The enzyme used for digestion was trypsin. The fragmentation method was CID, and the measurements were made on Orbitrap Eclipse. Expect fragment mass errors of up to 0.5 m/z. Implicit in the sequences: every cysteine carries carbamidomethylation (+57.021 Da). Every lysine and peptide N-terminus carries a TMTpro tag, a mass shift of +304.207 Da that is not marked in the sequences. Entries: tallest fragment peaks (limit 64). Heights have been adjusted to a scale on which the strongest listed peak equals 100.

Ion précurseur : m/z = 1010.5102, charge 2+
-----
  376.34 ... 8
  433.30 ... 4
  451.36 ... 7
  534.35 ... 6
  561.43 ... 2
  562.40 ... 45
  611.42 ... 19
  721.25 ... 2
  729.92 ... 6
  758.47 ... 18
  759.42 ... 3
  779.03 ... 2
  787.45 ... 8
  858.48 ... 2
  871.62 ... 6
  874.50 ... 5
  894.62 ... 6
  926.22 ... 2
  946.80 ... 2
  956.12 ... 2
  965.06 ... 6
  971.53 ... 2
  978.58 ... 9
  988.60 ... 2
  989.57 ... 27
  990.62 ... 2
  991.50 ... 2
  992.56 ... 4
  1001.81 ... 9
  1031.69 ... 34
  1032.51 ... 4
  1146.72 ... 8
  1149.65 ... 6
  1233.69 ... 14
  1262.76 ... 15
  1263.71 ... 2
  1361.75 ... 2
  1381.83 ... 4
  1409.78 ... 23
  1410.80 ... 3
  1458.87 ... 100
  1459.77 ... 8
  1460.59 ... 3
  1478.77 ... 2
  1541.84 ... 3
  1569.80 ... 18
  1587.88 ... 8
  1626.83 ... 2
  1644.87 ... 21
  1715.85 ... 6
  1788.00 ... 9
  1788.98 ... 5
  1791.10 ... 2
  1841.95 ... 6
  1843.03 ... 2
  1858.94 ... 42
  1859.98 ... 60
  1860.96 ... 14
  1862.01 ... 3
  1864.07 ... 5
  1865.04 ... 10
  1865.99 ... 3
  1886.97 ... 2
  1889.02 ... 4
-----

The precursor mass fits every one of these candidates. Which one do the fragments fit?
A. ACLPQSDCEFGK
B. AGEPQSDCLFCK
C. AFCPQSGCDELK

Answer: B, AGEPQSDCLFCK.

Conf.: confident
What each peak is:
ion	m/z
y_9	1458.87
b_3	562.40
y_5	1031.69
b_7	989.57
b_10	1409.78
y_11	1644.87
y_2	611.42
y_3	758.47
b_11	1569.80
b_9	1262.76
y_7	1233.69
parent-H2O 2+	1001.81
y_10	1587.88
y_9 M+1	1459.77
b_5	787.45
b_1	376.34
y_6	1146.72
y_1	451.36
a_3	534.35
y_4	871.62
y_9 2+	729.92
b_8	1149.65
b_6	874.50
b_2	433.30
y_5 M+1	1032.51
a_10	1381.83
b_10 M+1	1410.80
y_3 M+1	759.42
a_11	1541.84
b_7-H2O	971.53
y_11-H2O	1626.83
y_8	1361.75
b_7 M+1	990.62
b_9 M+1	1263.71